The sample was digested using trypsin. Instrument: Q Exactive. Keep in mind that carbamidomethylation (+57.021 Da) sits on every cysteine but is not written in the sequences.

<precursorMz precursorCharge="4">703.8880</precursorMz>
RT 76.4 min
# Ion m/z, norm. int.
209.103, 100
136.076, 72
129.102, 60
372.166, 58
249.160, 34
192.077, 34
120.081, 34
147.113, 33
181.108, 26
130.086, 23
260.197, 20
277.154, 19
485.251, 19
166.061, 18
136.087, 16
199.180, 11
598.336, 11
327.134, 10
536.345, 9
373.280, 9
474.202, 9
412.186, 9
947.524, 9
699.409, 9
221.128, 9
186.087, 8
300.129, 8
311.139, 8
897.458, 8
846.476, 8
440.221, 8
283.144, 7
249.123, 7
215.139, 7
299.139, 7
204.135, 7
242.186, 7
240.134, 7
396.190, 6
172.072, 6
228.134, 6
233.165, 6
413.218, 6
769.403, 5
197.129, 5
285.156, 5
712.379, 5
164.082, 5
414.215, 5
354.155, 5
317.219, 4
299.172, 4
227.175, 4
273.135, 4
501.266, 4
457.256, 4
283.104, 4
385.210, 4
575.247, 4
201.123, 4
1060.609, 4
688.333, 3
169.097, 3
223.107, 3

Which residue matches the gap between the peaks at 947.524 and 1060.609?
Subtraction gives 113.085, which matches the residue mass of leucine or isoleucine (L/I) (113.084).

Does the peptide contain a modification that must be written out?
The answer is no.

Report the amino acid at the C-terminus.
Lysine (K).

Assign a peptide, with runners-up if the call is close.
#1 AHYILNGQILKDEKELTFYYLIK (confident, 99%)

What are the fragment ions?
209.103 -> b2; 136.076 -> imm(Y); 129.102 -> y1-H2O; 372.166 -> b3; 249.160 -> int YI-CO; 120.081 -> imm(F); 147.113 -> y1; 181.108 -> a2; 130.086 -> y1-NH3; 260.197 -> y2; 277.154 -> int YI; 485.251 -> b4; 199.180 -> int IL-CO; 598.336 -> b5; 327.134 -> int YY; 536.345 -> y4; 373.280 -> y3; 474.202 -> int FYY; 412.186 -> int TFY; 947.524 -> y7; 699.409 -> y5; 221.128 -> int TF-CO; 186.087 -> int GQ; 300.129 -> int NGQ; 311.139 -> int FY; 897.458 -> b8; 846.476 -> y6; 440.221 -> int YYL; 283.144 -> int FY-CO; 249.123 -> int TF; 215.139 -> int LT; 299.139 -> int YY-CO; 242.186 -> y2-H2O; 172.072 -> int NG; 228.134 -> int LN; 413.218 -> int LNGQ; 769.403 -> b7; 197.129 -> int LT-H2O; 285.156 -> int LNG; 712.379 -> b6; 414.215 -> int HYI; 354.155 -> b3-H2O; 299.172 -> int GQI; 227.175 -> int IL; 501.266 -> int KDEK; 457.256 -> a4; 575.247 -> int TFYY; 1060.609 -> y8